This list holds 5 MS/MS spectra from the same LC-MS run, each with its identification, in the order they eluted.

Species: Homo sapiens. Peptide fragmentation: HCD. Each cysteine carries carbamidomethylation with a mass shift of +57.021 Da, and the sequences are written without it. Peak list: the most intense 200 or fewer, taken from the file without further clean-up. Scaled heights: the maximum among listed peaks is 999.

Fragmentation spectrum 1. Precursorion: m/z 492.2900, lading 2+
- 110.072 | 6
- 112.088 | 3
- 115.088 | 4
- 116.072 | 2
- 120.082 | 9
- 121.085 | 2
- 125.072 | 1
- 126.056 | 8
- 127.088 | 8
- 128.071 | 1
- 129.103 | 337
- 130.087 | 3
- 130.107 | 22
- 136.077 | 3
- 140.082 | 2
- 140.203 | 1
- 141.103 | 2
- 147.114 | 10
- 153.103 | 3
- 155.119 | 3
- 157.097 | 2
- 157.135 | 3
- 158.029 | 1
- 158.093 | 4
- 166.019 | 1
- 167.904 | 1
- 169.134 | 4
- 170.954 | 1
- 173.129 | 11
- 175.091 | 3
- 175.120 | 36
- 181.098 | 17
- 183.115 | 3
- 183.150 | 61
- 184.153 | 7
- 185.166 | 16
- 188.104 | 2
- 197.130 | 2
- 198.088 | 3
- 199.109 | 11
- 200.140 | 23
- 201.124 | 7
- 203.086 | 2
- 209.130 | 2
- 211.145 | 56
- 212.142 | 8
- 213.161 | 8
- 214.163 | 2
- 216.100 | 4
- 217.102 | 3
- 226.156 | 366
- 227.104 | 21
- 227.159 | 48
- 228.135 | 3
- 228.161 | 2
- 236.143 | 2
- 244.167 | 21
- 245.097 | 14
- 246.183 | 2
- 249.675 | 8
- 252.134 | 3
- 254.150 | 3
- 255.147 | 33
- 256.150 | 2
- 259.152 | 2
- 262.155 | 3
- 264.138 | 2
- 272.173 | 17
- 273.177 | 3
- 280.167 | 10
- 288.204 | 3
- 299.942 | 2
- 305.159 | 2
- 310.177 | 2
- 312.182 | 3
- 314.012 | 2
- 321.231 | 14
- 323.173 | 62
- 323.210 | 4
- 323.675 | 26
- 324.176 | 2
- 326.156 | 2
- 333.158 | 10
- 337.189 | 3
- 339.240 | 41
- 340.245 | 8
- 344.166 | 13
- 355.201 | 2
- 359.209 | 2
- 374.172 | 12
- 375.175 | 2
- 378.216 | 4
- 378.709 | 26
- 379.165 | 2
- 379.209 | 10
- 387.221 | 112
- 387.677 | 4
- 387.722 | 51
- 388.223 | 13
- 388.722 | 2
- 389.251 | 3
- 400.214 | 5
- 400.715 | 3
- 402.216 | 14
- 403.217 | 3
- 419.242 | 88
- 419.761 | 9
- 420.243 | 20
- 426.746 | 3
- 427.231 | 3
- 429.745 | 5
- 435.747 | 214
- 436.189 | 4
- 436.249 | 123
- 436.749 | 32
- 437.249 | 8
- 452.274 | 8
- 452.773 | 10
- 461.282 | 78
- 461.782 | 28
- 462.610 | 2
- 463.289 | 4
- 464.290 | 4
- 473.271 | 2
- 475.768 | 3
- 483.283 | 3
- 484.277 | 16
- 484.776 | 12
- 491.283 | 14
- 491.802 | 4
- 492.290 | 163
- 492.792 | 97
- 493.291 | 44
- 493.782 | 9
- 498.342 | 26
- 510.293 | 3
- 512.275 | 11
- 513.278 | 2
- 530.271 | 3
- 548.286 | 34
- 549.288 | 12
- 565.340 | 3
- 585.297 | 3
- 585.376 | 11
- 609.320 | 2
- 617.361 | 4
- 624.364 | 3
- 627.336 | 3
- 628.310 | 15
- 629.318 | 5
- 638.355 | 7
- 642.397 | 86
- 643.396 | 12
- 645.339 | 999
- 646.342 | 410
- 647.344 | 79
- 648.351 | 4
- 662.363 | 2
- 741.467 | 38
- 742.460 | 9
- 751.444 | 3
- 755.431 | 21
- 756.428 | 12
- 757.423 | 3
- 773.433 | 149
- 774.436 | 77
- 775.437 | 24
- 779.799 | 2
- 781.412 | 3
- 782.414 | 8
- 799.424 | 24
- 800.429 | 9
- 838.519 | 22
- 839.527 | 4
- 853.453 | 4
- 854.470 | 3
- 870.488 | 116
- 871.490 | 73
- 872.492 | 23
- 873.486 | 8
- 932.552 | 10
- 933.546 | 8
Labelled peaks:
m/z 175.12: y1 +R
m/z 272.17: y2 +P
m/z 419.24: y3 +F
m/z 548.29: y4 +E
m/z 645.34: y5 +P
m/z 323.17: y5^2+
m/z 773.43: y6 +K
m/z 387.22: y6^2+
m/z 870.49: y7 +P
m/z 435.75: y7^2+
m/z 211.15: b2 +IP
m/z 339.24: b3 +K
m/z 565.34: b5 +PE
m/z 158.09: y1-NH3
m/z 255.15: y2-NH3
m/z 402.22: y3-NH3
m/z 530.27: y4-H2O
m/z 628.31: y5-NH3
m/z 755.43: y6-H2O
m/z 378.22: y6-H2O^2+
m/z 378.71: y6-NH3^2+
m/z 426.75: y7-H2O^2+
m/z 427.23: y7-NH3^2+
m/z 321.23: b3-H2O
m/z 183.15: a2
m/z 483.28: precursor-H2O^2+
m/z 492.29: precursor^2+
m/z 199.11: int PE-CO
m/z 226.16: int PK
m/z 227.10: int PE
m/z 323.21: int PKP
m/z 337.19: int KPE-H2O
m/z 355.20: int KPE
m/z 374.17: int PEF
m/z 112.09: imm(R-NH3)
m/z 120.08: imm(F)
m/z 121.09: imm(F) 13C
m/z 184.15: a2 13C
m/z 227.16: int PK 13C
m/z 228.16: int PK 13C2
m/z 256.15: y2-NH3 13C
m/z 273.18: y2 13C
m/z 323.68: y5^2+ 13C
m/z 324.18: y5^2+ 13C2
m/z 340.25: b3 13C
m/z 375.18: int PEF 13C
m/z 379.21: y6-NH3^2+ 13C
m/z 387.72: y6^2+ 13C
m/z 388.22: y6^2+ 13C2
m/z 388.72: y6^2+ 13C3
m/z 403.22: y3-NH3 13C
m/z 420.24: y3 13C
m/z 436.25: y7^2+ 13C
m/z 436.75: y7^2+ 13C2
m/z 437.25: y7^2+ 13C3
m/z 492.79: precursor^2+ 13C
m/z 493.29: precursor^2+ 13C2
m/z 549.29: y4 13C
m/z 629.32: y5-NH3 13C
m/z 646.34: y5 13C
m/z 647.34: y5 13C2
m/z 648.35: y5 13C3
m/z 756.43: y6-H2O 13C
m/z 774.44: y6 13C
m/z 775.44: y6 13C2
m/z 871.49: y7 13C
m/z 872.49: y7 13C2
Candidates, best first:
  IPKPEFPR	99%
Chemical formula: C47H74N12O11 | Error: +5.5 ppm | Bonds covered: 7 of 7
Probably mixed in: M(ox)PVGSPLLR/2 at m/z 493.28, with b2 245.10, y2 288.20, b3 344.17, y4 498.34, y5 585.38, y6 642.40, y7 741.47, y8 838.52

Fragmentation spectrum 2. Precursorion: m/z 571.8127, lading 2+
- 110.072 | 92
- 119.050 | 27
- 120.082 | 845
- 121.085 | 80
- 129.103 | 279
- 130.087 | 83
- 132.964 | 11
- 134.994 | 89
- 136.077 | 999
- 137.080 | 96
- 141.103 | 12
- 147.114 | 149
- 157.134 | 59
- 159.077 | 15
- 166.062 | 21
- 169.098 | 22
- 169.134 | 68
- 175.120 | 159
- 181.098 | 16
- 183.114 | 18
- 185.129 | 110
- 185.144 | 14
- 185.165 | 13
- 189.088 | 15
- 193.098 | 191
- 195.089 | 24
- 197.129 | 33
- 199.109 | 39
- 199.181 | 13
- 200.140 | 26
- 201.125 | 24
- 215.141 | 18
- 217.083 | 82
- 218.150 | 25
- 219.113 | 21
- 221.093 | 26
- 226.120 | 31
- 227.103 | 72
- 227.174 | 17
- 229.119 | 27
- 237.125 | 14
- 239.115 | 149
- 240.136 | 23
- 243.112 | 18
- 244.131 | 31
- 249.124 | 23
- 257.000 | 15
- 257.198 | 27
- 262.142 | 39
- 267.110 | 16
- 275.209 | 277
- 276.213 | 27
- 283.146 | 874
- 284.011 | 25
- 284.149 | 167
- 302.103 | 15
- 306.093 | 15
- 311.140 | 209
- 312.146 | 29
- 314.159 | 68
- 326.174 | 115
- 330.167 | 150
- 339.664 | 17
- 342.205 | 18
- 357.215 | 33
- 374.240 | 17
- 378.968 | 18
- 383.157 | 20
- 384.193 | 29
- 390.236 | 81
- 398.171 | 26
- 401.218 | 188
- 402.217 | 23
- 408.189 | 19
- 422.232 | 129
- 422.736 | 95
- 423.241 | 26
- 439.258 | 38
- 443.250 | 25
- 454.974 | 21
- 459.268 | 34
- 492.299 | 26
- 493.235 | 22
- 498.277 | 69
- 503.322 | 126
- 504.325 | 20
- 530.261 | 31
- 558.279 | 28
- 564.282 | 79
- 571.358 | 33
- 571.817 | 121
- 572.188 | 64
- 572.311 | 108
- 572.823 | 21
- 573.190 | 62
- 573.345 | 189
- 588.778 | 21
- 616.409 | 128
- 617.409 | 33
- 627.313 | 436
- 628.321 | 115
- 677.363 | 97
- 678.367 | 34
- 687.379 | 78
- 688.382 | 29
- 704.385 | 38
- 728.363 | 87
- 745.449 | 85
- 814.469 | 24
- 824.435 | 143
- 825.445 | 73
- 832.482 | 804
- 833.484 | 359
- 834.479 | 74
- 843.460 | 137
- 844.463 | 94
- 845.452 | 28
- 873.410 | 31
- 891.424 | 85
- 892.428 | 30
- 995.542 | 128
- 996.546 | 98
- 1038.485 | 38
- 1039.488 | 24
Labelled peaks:
m/z 147.11: y1 +K
m/z 275.21: y2 +K
m/z 390.24: y3 +D
m/z 503.32: y4 +L
m/z 616.41: y5 +I
m/z 745.45: y6 +E
m/z 832.48: y7 +S
m/z 995.54: y8 +Y
m/z 498.28: y8^2+
m/z 311.14: b2 +FY
m/z 398.17: b3 +S
m/z 129.10: y1-H2O
m/z 130.09: y1-NH3
m/z 257.20: y2-H2O
m/z 814.47: y7-H2O
m/z 283.15: a2
m/z 189.09: int SE-CO
m/z 201.13: int LD-CO
m/z 217.08: int SE
m/z 229.12: int LD
m/z 244.13: int DK
m/z 330.17: int SEI
m/z 342.21: int ILD
m/z 357.22: int LDK
m/z 443.25: int SEIL
m/z 493.24: int YSEI
m/z 120.08: imm(F)
m/z 136.08: imm(Y)
m/z 121.09: imm(F) 13C
m/z 137.08: imm(Y) 13C
m/z 276.21: y2 13C
m/z 284.15: a2 13C
m/z 312.15: b2 13C
m/z 504.33: y4 13C
m/z 617.41: y5 13C
m/z 833.48: y7 13C
m/z 996.55: y8 13C
Candidates, best first:
  FYSEILDKK	99%
Chemical formula: C54H83N11O16 | Error: +7.8 ppm | Bonds covered: 8 of 8

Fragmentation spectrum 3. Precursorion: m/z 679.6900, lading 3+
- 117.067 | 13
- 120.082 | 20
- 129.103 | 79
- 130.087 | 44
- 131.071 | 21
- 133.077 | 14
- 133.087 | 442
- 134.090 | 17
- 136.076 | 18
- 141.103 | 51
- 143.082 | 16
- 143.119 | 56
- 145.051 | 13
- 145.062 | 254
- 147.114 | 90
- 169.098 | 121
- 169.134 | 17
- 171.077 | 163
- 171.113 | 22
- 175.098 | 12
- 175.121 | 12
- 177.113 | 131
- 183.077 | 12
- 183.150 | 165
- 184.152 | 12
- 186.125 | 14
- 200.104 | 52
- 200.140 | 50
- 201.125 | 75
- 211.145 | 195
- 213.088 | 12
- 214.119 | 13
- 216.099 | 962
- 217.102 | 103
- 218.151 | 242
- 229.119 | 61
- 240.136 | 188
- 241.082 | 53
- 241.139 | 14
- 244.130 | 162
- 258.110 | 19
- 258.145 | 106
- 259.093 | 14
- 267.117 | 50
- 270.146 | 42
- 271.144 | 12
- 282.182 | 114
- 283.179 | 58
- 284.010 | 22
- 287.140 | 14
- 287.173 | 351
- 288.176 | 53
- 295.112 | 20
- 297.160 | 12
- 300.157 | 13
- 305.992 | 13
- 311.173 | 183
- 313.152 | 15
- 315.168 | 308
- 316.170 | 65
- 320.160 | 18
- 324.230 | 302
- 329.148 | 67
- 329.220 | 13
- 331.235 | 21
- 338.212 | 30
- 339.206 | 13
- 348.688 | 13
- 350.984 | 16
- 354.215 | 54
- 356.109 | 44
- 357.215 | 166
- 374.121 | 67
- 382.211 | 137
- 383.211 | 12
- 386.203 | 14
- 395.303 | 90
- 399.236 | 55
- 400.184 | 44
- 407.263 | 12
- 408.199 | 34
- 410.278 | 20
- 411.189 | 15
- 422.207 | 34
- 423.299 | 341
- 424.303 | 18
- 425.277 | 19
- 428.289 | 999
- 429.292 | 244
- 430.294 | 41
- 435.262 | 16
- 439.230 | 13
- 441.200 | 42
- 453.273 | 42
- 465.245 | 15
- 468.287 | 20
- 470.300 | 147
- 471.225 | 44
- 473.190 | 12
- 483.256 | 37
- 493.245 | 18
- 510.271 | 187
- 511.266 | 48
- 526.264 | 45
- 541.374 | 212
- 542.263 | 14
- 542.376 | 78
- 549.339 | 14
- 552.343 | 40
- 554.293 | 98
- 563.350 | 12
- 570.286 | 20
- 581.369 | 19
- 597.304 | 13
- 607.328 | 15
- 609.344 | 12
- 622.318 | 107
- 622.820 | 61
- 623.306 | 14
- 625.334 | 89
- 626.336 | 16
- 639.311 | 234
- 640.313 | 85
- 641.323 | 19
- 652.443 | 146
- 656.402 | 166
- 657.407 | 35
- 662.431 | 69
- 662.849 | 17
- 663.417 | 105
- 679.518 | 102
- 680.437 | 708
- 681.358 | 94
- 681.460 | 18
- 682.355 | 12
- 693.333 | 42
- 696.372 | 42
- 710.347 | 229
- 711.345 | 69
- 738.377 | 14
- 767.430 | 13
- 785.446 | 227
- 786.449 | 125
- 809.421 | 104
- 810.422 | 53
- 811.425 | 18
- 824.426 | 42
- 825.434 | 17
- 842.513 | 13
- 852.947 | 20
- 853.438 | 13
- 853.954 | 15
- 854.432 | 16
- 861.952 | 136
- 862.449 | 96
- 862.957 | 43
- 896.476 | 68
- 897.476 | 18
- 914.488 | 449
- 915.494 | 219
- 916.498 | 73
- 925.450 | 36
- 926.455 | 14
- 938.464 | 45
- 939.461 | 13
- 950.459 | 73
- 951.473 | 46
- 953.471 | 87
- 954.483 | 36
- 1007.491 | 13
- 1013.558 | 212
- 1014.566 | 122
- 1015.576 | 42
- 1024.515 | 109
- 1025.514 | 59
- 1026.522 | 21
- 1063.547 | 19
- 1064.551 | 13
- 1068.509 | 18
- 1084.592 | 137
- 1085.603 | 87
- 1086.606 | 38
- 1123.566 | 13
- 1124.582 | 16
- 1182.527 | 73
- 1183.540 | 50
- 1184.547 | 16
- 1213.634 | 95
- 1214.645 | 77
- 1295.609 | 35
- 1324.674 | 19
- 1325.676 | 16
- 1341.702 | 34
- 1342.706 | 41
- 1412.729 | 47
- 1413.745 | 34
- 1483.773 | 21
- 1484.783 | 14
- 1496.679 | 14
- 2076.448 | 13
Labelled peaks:
m/z 147.11: y1 +K
m/z 218.15: y2 +A
m/z 331.24: y3 +I
m/z 428.29: y4 +P
m/z 541.37: y5 +I
m/z 656.40: y6 +D
m/z 785.45: y7 +E
m/z 914.49: y8 +E
m/z 1013.56: y9 +V
m/z 1084.59: y10 +A
m/z 1213.63: y11 +E
m/z 607.33: y11^2+
m/z 1341.70: y12 +Q
m/z 1412.73: y13 +A
m/z 1483.77: y14 +A
m/z 861.95: y17^2+ +PAA
m/z 145.06: b2 +SG
m/z 216.10: b3 +A
m/z 315.17: b4 +V
m/z 483.26: b6 +PA
m/z 554.29: b7 +A
m/z 625.33: b8 +A
m/z 696.37: b9 +A
m/z 824.43: b10 +Q
m/z 953.47: b11 +E
m/z 1024.52: b12 +A
m/z 129.10: y1-H2O
m/z 130.09: y1-NH3
m/z 200.14: y2-H2O
m/z 201.13: y2-NH3
m/z 410.28: y4-H2O
m/z 767.43: y7-H2O
m/z 896.48: y8-H2O
m/z 1324.67: y12-NH3
m/z 852.95: y17-H2O^2+
m/z 853.44: y17-NH3^2+
m/z 297.16: b4-H2O
m/z 465.25: b6-H2O
m/z 1007.49: b12-NH3
m/z 117.07: a2
m/z 287.17: a4
m/z 141.10: int PA-CO
m/z 143.08: int AA
m/z 143.12: int AV-CO
m/z 169.10: int PA
m/z 171.11: int AV
m/z 183.15: int IP-CO
m/z 200.10: int AQ
m/z 211.15: int IP
m/z 214.12: int AAA
m/z 229.12: int VE
m/z 240.14: int PAA
m/z 241.08: int EE-H2O
m/z 258.11: int QE
m/z 259.09: int EE
m/z 271.14: int AAQ
m/z 282.18: int PIA
m/z 300.16: int EAV
m/z 311.17: int PAAA
m/z 324.23: int IPI
m/z 329.15: int AQE
m/z 339.21: int AVPA
m/z 356.11: int EED-H2O
m/z 374.12: int EED
m/z 382.21: int PAAAA
m/z 400.18: int AAQE
m/z 473.19: int VEED
m/z 510.27: int PAAAAQ
m/z 184.15: int IP-CO 13C
m/z 217.10: b3 13C
m/z 241.14: int PAA 13C
m/z 288.18: a4 13C
m/z 316.17: b4 13C
m/z 383.21: int PAAAA 13C
m/z 429.29: y4 13C
m/z 430.29: y4 13C2
m/z 542.38: y5 13C
m/z 626.34: b8 13C
m/z 657.41: y6 13C
m/z 786.45: y7 13C
m/z 825.43: b10 13C
m/z 862.45: y17^2+ 13C
m/z 862.96: y17^2+ 13C2
m/z 897.48: y8-H2O 13C
m/z 915.49: y8 13C
m/z 916.50: y8 13C2
m/z 954.48: b11 13C
m/z 1014.57: y9 13C
m/z 1015.58: y9 13C2
m/z 1025.51: b12 13C
m/z 1026.52: b12 13C2
m/z 1085.60: y10 13C
m/z 1086.61: y10 13C2
m/z 1214.65: y11 13C
m/z 1325.68: y12-NH3 13C
m/z 1342.71: y12 13C
m/z 1484.78: y14 13C
Candidates, best first:
  SGAVPAAAAQEAVEEDIPIAK	90%
Chemical formula: C88H145N23O32 | Error: +2.7 ppm | Bonds covered: 18 of 20

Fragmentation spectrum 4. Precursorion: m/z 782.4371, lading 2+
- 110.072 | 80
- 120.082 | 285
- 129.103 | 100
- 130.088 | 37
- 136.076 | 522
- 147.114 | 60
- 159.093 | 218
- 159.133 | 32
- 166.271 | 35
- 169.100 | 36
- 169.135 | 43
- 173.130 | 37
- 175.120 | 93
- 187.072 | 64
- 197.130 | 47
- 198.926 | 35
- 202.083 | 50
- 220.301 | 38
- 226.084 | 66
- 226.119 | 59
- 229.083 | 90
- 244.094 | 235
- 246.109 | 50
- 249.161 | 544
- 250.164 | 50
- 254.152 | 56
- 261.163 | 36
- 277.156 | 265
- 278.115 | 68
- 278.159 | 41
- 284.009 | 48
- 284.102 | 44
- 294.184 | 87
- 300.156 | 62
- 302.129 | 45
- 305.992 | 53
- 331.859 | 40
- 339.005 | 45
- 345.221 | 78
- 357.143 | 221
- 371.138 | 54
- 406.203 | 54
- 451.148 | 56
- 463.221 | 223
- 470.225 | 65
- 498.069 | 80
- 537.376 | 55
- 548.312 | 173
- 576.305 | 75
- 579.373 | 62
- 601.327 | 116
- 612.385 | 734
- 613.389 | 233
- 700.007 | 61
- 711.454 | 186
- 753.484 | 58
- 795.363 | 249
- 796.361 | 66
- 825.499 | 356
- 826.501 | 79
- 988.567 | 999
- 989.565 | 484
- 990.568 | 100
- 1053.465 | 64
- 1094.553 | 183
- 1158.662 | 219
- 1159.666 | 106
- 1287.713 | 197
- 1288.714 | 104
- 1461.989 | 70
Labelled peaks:
m/z 175.12: y1 +R
m/z 345.22: y3 +AV
m/z 612.39: y6 +PVA
m/z 711.45: y7 +V
m/z 825.50: y8 +N
m/z 988.57: y9 +Y
m/z 1158.66: y11 +GI
m/z 1287.71: y12 +E
m/z 277.16: b2 +YL
m/z 406.20: b3 +E
m/z 463.22: b4 +G
m/z 576.31: b5 +I
m/z 249.16: a2
m/z 548.31: a5
m/z 169.14: int VP-CO
m/z 187.07: int EG
m/z 197.13: int VP
m/z 278.12: int YN
m/z 300.16: int LEG
m/z 136.08: imm(Y)
m/z 250.16: a2 13C
m/z 278.16: b2 13C
m/z 613.39: y6 13C
m/z 826.50: y8 13C
m/z 989.57: y9 13C
m/z 990.57: y9 13C2
m/z 1159.67: y11 13C
m/z 1288.71: y12 13C
Candidates, best first:
  YLEGIYNVPVAAVR	99%
Chemical formula: C73H114N18O20 | Error: +8.9 ppm | Bonds covered: 9 of 13

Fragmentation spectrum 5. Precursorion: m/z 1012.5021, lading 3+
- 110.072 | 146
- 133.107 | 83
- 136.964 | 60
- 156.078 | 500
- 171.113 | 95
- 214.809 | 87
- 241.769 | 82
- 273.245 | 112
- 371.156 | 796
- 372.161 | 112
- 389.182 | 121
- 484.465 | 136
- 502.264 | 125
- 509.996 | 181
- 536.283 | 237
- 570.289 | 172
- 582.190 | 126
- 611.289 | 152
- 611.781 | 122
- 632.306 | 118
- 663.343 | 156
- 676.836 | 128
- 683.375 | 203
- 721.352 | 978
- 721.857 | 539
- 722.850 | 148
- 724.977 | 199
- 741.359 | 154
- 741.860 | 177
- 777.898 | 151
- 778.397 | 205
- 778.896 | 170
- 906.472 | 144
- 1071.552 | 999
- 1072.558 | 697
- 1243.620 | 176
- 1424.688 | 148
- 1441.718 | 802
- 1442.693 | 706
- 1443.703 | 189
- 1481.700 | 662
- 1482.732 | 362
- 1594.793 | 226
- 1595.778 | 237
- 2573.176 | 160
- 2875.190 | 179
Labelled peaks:
m/z 156.08: y1 +H
m/z 570.29: y5
m/z 683.38: y6 +L
m/z 1071.55: y9 +PQY
m/z 536.28: y9^2+
m/z 1243.62: y11 +GD
m/z 1441.72: y13 +PT
m/z 721.35: y13^2+
m/z 777.90: y14^2+ +L
m/z 906.47: b8
m/z 676.84: b12^2+
m/z 1481.70: b13 +E
m/z 741.36: b13^2+
m/z 1594.79: b14 +L
m/z 1424.69: y13-NH3
m/z 611.29: b11-H2O^2+
m/z 611.78: b11-NH3^2+
m/z 371.16: int PTGD
m/z 389.18: int PQY
m/z 110.07: imm(H)
m/z 372.16: int PTGD 13C
m/z 721.86: y13^2+ 13C
m/z 741.86: b13^2+ 13C
m/z 778.40: y14^2+ 13C
m/z 778.90: y14^2+ 13C2
m/z 1072.56: y9 13C
Candidates, best first:
  LAQDDLHIMDSLELPTGDPQYLTELAH	90%
Chemical formula: C133H207N33O46S | Error: +8.3 ppm | Bonds covered: 9 of 26